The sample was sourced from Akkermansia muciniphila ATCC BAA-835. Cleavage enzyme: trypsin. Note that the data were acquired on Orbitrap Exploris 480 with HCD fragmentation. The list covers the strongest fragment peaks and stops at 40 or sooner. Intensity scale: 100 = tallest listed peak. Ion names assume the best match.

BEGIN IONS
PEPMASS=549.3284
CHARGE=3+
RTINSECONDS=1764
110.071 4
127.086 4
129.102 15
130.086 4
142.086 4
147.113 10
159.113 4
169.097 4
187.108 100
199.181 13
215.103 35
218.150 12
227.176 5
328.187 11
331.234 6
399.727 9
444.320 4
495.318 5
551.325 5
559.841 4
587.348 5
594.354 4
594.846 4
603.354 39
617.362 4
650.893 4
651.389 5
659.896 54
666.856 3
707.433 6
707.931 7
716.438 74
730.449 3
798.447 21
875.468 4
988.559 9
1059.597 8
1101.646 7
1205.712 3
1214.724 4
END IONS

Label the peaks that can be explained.
mz,ion
147.113,y1 +K
218.150,y2 +A
331.234,y3 +L
444.320,y4 +L
495.318,y8(2+)
559.841,y9(2+) +E
1205.712,y10 +S
603.354,y10(2+)
659.896,y11(2+) +L
716.438,y12(2+) +L
215.103,b2 +DV
328.187,b3 +L
129.102,y1-H2O
130.086,y1-NH3
1101.646,y9-NH3
551.325,y9-NH3(2+)
594.354,y10-H2O(2+)
594.846,y10-NH3(2+)
650.893,y11-H2O(2+)
651.389,y11-NH3(2+)
707.433,y12-H2O(2+)
707.931,y12-NH3(2+)
187.108,a2
199.181,int LL-CO
227.176,int LL

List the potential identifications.
1. DVLLSENRFKLLAK - 0.99